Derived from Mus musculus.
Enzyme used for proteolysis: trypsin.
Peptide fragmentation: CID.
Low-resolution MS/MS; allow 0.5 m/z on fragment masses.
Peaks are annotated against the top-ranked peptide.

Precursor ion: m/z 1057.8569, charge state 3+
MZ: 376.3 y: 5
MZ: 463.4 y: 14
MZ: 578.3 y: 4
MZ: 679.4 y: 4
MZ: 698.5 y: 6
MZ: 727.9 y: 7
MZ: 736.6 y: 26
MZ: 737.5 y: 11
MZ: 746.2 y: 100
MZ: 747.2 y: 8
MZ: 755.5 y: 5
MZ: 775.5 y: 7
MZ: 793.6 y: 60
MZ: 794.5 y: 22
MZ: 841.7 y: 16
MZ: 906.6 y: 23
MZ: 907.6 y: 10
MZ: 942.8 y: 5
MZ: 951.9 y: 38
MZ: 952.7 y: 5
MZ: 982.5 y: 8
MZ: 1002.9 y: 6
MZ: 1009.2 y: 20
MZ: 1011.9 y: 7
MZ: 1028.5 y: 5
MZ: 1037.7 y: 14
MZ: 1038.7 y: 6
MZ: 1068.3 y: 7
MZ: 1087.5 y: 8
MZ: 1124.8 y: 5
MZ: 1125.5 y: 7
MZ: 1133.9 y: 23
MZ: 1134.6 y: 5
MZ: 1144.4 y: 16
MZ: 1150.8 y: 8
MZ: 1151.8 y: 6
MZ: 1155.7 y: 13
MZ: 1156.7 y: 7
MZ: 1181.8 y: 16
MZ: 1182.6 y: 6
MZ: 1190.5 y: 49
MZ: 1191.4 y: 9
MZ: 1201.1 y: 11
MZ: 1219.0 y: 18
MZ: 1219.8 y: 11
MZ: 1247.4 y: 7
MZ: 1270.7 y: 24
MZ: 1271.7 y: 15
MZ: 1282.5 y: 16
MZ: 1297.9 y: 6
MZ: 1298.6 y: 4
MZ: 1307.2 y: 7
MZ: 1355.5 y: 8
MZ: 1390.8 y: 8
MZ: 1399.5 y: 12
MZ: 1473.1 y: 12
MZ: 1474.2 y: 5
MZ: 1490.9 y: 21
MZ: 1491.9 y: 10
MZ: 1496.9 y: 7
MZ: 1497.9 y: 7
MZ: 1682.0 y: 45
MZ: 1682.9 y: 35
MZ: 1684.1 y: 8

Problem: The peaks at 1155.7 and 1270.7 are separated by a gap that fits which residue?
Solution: The peaks are 115.0 apart, matching aspartate (D) with residue mass 115.0.

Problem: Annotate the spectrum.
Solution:
m/z 376.3: y1
m/z 463.4: y2
m/z 679.4: y4
m/z 736.6: y5
m/z 793.6: y6
m/z 906.6: y7
m/z 1037.7: y8
m/z 1150.8: y9
m/z 1490.9: y13
m/z 746.2: y13^2
m/z 951.9: y17^2
m/z 1009.2: y18^2
m/z 1087.5: y19^2
m/z 1144.4: y20^2
m/z 1282.5: y22^2
m/z 1399.5: y24^2
m/z 1473.1: y25^2
m/z 1155.7: b9
m/z 1270.7: b10
m/z 1496.9: b12
m/z 1682.0: b14
m/z 841.7: b14^2
m/z 1011.9: b18^2
m/z 1068.3: b19^2
m/z 1133.9: b20^2
m/z 1190.5: b21^2
m/z 1219.0: b22^2
m/z 1247.4: b23^2
m/z 1297.9: b24^2
m/z 1355.5: b25^2
m/z 775.5: y6-H2O
m/z 755.5: b6-NH3
m/z 1124.8: b20-H2O^2
m/z 737.5: y5+i
m/z 794.5: y6+i
m/z 907.6: y7+i
m/z 1038.7: y8+i
m/z 1151.8: y9+i
m/z 1156.7: b9+i
m/z 1271.7: b10+i
m/z 1491.9: y13+i
m/z 1497.9: b12+i
m/z 1682.9: b14+i

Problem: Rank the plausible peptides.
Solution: NIFSFYLNRDPEGQPGGELMLGGTDSK[+229.1629] (prob. 99%)

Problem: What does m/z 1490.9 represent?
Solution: That's y13 at m/z 1490.9, in other words the last 13 residues (PGGELMLGGTDSK), charge 1+.

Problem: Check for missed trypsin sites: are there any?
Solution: n = 1; after R9.

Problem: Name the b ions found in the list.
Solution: b9, b10, b12, b14, b18, b19, b20, b21, b22, b23, b24 and b25.